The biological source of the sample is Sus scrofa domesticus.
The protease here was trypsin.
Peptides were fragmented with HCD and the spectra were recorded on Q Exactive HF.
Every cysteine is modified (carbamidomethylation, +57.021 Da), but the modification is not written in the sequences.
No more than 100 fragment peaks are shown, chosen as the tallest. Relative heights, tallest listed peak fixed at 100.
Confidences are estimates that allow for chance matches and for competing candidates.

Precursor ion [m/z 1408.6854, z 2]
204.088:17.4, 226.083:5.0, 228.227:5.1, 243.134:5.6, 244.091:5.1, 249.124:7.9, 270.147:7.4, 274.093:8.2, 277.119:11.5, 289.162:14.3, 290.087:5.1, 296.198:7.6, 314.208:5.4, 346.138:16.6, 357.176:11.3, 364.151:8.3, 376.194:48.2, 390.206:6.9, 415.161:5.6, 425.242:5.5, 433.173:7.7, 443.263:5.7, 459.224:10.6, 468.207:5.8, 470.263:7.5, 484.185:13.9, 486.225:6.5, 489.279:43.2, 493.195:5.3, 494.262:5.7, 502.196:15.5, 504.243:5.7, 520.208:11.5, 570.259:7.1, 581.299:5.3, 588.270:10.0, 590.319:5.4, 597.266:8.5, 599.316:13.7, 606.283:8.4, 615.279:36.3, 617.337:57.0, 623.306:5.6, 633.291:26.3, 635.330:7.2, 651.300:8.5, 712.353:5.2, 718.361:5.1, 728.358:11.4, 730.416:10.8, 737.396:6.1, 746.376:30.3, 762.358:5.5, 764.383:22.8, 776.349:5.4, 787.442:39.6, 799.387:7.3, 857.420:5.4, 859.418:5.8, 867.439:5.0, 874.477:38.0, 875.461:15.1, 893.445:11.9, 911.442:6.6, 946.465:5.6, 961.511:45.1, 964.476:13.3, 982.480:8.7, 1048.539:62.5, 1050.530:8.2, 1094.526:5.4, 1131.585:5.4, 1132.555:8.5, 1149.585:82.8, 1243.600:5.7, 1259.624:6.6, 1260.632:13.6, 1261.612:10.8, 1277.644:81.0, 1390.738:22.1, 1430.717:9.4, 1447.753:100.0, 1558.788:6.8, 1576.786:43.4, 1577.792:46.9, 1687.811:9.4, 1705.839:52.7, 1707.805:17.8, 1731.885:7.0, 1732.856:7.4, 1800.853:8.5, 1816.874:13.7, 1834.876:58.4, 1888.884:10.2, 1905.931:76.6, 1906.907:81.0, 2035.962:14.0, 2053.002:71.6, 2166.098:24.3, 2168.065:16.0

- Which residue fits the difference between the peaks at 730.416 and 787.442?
  Delta = 57.026; match: glycine (G) (residue mass 57.021).

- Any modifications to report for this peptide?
  Nope.

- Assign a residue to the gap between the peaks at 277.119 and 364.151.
  The observed gap, 87.032, agrees with the residue mass of serine (S), 87.032.

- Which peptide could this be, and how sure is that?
  EFSSSLLFAEEEGLQTSSSGLQLSNR
Posterior probability: 99%
Other contenders: none

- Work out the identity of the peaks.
  249.124	a2
277.119	b2
289.162	y2
296.198	internal SLL-H2O
314.208	internal SLL
346.138	b3-H2O
364.151	b3
376.194	y3
433.173	b4-H2O
489.279	y4
520.208	b5-H2O
617.337	y5
623.306	a6
633.291	b6-H2O
651.300	b6
730.416	y6
746.376	b7-H2O
764.383	b7
787.442	y7
874.477	y8
893.445	b8-H2O
961.511	y9
964.476	b9-H2O
982.480	b9
1048.539	y10
1131.585	y11-H2O
1132.555	y11-NH3
1149.585	y11
1259.624	y12-H2O
1261.612	y24-H2O++
1277.644	y12
1390.738	y13
1430.717	y14-NH3
1447.753	y14
1558.788	y15-H2O
1576.786	y15
1577.792	y15 13C
1705.839	y16
1816.874	y17-H2O
1834.876	y17
1888.884	y18-NH3
1905.931	y18
2035.962	y19-NH3
2053.002	y19

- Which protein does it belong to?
  Titin (A0A8D0P1X1), residues 3525 to 3550; it is shared, with other genes numbering 13.